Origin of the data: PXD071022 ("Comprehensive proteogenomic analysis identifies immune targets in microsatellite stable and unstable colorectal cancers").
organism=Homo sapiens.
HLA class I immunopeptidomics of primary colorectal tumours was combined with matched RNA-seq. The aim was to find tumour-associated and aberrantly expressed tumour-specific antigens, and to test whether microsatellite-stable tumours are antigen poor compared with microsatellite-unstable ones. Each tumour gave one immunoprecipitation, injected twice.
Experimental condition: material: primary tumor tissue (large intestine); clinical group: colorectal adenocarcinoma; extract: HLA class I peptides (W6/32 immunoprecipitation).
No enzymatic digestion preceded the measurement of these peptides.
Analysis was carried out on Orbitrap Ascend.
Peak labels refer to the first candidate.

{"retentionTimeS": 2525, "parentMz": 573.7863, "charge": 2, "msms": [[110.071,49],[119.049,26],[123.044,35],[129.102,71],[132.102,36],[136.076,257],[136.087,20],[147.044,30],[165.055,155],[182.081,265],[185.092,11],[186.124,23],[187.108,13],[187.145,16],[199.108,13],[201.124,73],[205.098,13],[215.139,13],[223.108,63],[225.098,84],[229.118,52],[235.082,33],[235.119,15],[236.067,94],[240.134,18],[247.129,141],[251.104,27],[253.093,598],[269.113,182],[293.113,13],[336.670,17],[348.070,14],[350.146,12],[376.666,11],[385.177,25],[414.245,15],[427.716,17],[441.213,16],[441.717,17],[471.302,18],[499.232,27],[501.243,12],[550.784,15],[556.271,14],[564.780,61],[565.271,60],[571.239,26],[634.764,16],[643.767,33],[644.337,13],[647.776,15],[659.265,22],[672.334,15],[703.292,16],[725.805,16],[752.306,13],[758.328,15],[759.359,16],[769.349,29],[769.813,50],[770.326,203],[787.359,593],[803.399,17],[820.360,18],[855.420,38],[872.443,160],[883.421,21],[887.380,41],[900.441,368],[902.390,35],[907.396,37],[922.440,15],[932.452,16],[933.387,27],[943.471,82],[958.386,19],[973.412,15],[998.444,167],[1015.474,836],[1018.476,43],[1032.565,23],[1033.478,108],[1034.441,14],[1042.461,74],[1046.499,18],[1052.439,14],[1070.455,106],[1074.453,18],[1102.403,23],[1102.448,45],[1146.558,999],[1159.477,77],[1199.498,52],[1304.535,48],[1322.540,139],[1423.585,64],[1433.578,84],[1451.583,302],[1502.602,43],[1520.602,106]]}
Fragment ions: 132.102 -> y1, 247.129 -> y2, 1018.476 -> y8, 414.245 -> b3, 672.334 -> b5, 336.670 -> b5^2, 787.359 -> b6, 900.441 -> b7, 1015.474 -> b8, 229.118 -> y2-H2O, 240.134 -> b2-H2O, 769.349 -> b6-H2O, 770.326 -> b6-NH3, 385.177 -> b6-H2O^2, 883.421 -> b7-NH3, 441.717 -> b7-H2O^2, 998.444 -> b8-NH3, 499.232 -> b8-H2O^2, 644.337 -> a5, 759.359 -> a6, 872.443 -> a7, 564.780 -> p-H2O^2, 565.271 -> p-NH3^2, 1146.558 -> p
Proposed sequence: KEREEDIDL
Confidence in the match: near certain
Alternatives: n/a
Elemental formula: C47H79N13O20
Monoisotopic mass: 1145.5564 Da
Mass error: +1.4 ppm
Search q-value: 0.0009
From protein: Phosphatidylinositol 3-kinase regulatory subunit alpha (PIK3R1, P27986)
Residues: 16-24